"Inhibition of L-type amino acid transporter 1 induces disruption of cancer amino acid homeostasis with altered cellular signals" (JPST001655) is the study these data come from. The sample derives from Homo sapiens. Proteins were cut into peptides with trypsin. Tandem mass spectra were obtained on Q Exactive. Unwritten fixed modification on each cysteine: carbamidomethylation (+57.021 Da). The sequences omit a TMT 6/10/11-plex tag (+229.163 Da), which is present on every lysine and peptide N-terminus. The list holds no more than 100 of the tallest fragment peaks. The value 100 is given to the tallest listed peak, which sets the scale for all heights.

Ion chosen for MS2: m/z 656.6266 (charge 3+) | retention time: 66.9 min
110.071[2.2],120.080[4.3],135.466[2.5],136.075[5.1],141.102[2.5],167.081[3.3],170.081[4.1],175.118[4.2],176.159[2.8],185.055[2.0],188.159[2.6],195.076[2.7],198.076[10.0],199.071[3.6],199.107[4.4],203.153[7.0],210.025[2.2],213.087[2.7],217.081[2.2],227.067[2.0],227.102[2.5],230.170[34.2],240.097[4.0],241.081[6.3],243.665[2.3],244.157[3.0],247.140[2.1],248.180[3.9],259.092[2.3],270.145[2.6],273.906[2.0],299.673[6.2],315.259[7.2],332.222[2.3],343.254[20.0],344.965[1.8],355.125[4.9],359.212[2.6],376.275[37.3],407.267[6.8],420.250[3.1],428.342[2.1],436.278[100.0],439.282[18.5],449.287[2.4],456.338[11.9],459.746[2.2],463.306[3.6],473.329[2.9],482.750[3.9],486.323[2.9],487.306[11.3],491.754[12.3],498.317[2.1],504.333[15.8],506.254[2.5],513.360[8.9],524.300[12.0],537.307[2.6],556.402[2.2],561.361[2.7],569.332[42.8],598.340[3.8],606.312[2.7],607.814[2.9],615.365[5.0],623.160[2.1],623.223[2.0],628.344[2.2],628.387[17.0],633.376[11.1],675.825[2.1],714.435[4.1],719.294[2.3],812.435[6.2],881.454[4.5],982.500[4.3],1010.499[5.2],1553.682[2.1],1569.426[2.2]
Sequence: LLGDS[Phospho]DS[Phospho]EEEQK (high, 99%)
Theoretical neutral mass: 1966.8579 Da
Error: +0.0 ppm
Matched intensity: 34%
Cleavages seen: 7 of 11
Protein match: HIRA-interacting protein 3 (HIRIP3, Q9BW71)
Organism: Homo sapiens
Order not fixed by the main ion series: S5-E9
Peaks accounted for: 376.275 y1; 504.333 y2; 633.376 y3; 343.254 b1; 456.338 b2; 513.360 b3; 628.387 b4; 486.323 y2-H2O; 487.306 y2-NH3; 244.157 y2-NH3²⁺; 615.365 y3-H2O; 812.435 b6-H3PO4; 315.259 a1; 428.342 a2; 230.170 whole tag